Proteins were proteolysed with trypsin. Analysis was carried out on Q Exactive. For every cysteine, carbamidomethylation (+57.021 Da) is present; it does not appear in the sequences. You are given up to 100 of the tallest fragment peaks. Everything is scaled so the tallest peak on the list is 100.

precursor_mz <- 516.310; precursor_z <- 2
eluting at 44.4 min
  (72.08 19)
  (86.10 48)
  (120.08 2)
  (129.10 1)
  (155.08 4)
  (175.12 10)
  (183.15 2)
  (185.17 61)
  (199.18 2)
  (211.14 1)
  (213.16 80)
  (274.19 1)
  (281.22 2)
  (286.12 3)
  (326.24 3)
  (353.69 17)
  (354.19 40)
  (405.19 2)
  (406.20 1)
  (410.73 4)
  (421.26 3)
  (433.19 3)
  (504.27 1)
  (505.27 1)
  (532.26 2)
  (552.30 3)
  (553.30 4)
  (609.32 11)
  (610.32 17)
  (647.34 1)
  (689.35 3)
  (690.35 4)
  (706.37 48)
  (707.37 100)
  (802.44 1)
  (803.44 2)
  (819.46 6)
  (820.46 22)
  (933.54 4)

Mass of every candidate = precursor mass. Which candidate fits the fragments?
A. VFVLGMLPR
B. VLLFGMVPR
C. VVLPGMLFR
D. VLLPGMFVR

D, which is VLLPGMFVR.

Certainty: 99%
Ion assignments: 175.12 y1, 274.19 y2, 421.26 y3, 552.30 y4, 609.32 y5, 706.37 y6, 353.69 y6^2+, 819.46 y7, 213.16 b2, 326.24 b3, 689.35 y6-NH3, 185.17 a2, 155.08 int. PG, 183.15 int. LP-CO, 211.14 int. LP, 286.12 int. PGM, 433.19 int. PGMF, 532.26 int. PGMFV, 72.08 V immonium, 86.10 L/I immonium, 120.08 F immonium